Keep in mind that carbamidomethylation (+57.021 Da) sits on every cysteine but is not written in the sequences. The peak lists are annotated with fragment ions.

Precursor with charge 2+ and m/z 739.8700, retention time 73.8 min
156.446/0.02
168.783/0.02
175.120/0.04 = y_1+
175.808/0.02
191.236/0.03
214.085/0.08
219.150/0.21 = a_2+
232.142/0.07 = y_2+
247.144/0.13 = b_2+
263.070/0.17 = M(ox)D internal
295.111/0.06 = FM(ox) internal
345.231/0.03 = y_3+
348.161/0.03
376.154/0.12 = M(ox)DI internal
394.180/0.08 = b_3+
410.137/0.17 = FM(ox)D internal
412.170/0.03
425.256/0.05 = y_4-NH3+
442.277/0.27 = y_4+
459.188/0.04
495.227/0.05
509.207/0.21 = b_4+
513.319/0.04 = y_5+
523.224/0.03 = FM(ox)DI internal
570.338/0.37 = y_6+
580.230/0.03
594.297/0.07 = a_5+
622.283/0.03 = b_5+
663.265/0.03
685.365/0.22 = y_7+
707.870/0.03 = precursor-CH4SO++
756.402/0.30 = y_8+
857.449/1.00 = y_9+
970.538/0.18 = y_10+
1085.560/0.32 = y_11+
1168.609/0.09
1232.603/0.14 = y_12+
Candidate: VFM(ox)DITADGAPIGR [99%]
Chemical formula: C64H103N17O21S
Calculated mass: 1477.7235 Da
Error: +1.3 ppm
Backbone bonds with an ion: 12 of 13
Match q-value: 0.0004
Protein match: Peptidyl-prolyl cis-trans isomerase (BV898_03090, A0A1W0X6U9)
Observed mass: 1477.725 Da
Residues the ladder does not order: V1-F2

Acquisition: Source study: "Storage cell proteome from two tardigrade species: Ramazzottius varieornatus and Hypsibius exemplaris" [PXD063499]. Species listed for the study: Ramazzottius varieornatus and Hypsibius exemplaris. Recorded for this sample: material: storage cells; treatment: starved 48 h. The digesting enzyme was trypsin. The spectra come from Orbitrap Exploris 480, and fragmentation was by HCD.